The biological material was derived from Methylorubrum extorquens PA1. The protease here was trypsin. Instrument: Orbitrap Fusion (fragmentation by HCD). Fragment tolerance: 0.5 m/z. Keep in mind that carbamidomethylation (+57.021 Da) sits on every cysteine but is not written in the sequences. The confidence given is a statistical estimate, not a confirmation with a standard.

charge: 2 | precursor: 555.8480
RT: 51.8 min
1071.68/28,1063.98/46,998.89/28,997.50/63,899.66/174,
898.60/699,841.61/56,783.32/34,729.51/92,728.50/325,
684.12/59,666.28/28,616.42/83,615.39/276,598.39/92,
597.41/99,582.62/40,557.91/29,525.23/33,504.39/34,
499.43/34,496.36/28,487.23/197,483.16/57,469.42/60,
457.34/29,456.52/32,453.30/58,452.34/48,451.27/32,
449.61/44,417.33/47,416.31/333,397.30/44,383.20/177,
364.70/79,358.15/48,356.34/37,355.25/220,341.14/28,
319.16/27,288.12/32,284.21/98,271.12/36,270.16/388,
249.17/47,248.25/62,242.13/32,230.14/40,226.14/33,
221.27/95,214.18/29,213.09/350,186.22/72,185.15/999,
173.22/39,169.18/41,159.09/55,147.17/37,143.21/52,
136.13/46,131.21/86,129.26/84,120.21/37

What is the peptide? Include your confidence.
LVGLIQAPATK (prob. 99%)

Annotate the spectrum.
129.26 y1-H2O, 147.17 y1, 185.15 a2, 213.09 b2, 230.14 y2-H2O, 242.13 a3, 248.25 y2, 270.16 b3, 319.16 y3, 355.25 a4, 383.20 b4, 416.31 y4, 417.33 y4 13C, 469.42 y5-H2O, 487.23 y5, 496.36 b5, 499.43 y10++, 597.41 y6-H2O, 615.39 y6, 616.42 y6 13C, 728.50 y7, 729.51 y7 13C, 841.61 y8, 898.60 y9, 899.66 y9 13C, 997.50 y10

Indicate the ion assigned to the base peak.
m/z: 185.15 | Ion: a2 | Description: the first 2 residues (LV), charge 1+, minus CO